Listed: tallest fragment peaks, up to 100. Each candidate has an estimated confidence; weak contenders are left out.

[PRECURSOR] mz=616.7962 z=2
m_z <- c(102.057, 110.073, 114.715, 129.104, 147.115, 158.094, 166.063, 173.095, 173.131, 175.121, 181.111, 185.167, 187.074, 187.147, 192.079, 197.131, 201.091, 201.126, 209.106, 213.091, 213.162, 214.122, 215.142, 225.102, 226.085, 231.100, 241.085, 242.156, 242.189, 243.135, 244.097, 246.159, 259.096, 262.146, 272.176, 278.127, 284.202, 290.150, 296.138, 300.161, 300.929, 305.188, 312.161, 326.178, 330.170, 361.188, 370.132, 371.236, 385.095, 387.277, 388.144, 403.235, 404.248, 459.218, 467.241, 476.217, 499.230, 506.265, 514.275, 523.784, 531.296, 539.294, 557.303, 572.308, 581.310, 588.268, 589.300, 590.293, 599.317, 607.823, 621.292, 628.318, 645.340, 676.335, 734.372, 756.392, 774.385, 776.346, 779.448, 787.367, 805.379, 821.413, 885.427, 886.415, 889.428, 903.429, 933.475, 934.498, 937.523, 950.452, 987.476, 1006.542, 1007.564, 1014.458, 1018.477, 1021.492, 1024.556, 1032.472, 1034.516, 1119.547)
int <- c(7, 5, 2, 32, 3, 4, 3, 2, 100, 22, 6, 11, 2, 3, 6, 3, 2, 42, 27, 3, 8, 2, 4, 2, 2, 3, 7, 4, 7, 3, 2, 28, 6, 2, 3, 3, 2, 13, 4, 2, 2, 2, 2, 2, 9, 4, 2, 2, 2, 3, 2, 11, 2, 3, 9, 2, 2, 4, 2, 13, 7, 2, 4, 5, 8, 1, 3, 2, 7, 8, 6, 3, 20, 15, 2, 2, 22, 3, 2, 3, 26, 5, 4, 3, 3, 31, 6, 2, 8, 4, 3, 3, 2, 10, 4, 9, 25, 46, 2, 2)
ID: SLEEENQLDR (90%)
Modified residues: none; Chemical formula: C49H81N15O22; Calculated mass: 1231.5681 Da; Share of listed intensity explained: 48%; Bond coverage: 8 of 9; Species: Carnobacterium maltaromaticum; Observed mass: 1231.578 Da; Order not shown by the fragments: S1-L2
Peak identities:
175.121	y1
290.150	y2
403.235	y3
531.296	y4
645.340	y5
774.385	y6
903.429	y7
1032.472	y8
201.126	b2
330.170	b3
459.218	b4
158.094	y1-NH3
628.318	y5-NH3
1014.458	y8-H2O
312.161	b3-H2O
173.131	a2
215.142	LE-CO internal
226.085	EN-H2O internal
231.100	EE-CO internal
241.085	EE-H2O internal
242.156	QL internal
243.135	LE internal
244.097	EN internal
259.096	EE internal
102.057	imm E
Likely interfering peptide: ADLKESIDDAR [z=2] - b2 187.074, y2 246.159, b3 300.161, y3 361.188, y4 476.217, b5 557.303, y5 589.300, y6 676.335, y7 805.379, y8 933.475, b9 987.476

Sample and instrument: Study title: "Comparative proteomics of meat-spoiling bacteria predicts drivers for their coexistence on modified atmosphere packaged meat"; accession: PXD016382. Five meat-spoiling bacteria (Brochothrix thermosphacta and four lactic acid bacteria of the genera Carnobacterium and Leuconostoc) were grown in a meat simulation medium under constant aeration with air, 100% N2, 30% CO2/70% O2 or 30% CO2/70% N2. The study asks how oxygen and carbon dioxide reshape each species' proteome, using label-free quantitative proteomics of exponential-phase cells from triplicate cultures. Recorded for this sample: material: bacterial cells; medium: meat simulation medium; time: exponential growth phase. The protein sample was treated with trypsin for digestion. Run on Q Exactive HF-X, fragmented with HCD.